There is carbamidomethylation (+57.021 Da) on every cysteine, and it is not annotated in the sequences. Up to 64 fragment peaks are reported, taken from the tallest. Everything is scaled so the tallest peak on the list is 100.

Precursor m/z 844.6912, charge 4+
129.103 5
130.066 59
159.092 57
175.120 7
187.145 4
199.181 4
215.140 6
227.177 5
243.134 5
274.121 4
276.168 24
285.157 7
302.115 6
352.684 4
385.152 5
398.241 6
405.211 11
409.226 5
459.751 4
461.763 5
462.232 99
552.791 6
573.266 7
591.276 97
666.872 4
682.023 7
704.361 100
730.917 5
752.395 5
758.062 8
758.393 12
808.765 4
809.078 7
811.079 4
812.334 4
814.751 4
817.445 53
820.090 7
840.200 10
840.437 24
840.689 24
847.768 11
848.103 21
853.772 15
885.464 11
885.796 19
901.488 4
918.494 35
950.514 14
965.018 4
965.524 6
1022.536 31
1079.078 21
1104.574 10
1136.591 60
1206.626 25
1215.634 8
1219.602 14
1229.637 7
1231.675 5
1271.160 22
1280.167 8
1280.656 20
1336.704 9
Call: VANLFNKYPALTKPENQDIDWTLLEGETR (secure)
Mods: none
Formula: C152H235N39O48
Mass error: +6.2 ppm
Matched intensity: 78%
Protein: Plastin-3 (PLS3, P13797)
Measured neutral mass: 3374.736 Da
Fragment annotation:
129.103 5 ?
130.066 59 ?
159.092 57 imm. W
175.120 7 y1
187.145 4 int. LT-CO
199.181 4 int. LL-CO
215.140 6 int. LT
227.177 5 int. LL
243.134 5 int. LE
274.121 4 int. DW-CO
276.168 24 y2
285.157 7 b3
302.115 6 int. DW
352.684 4 y6++
385.152 5 ?
398.241 6 b4
405.211 11 y3
409.226 5 y7++
459.751 4 y8++
461.763 5 ?
462.232 99 y4
552.791 6 y9++
573.266 7 y5-H2O
591.276 97 y5
666.872 4 b12++
682.023 7 b18+++
704.361 100 y6
730.917 5 b13++
752.395 5 ?
758.062 8 b20+++
758.393 12 b20+++ iso1
808.765 4 ?
809.078 7 ?
811.079 4 ?
812.334 4 ?
814.751 4 ?
817.445 53 y7
820.090 7 b21+++
840.200 10 ?
840.437 24 precursor-NH3++++
840.689 24 precursor-NH3++++ iso1
847.768 11 ?
848.103 21 ?
853.772 15 b22+++
885.464 11 ?
885.796 19 ?
901.488 4 ?
918.494 35 y8
950.514 14 b8
965.018 4 b17++
965.524 6 b17++ iso1
1022.536 31 b18++
1079.078 21 b19++
1104.574 10 y9
1136.591 60 b20++
1206.626 25 ?
1215.634 8 ?
1219.602 14 y10
1229.637 7 b21++
1231.675 5 ?
1271.160 22 b22-H2O++
1280.167 8 ?
1280.656 20 ?
1336.704 9 b23++

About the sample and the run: Origin (species): Homo sapiens. Fragmentation = HCD.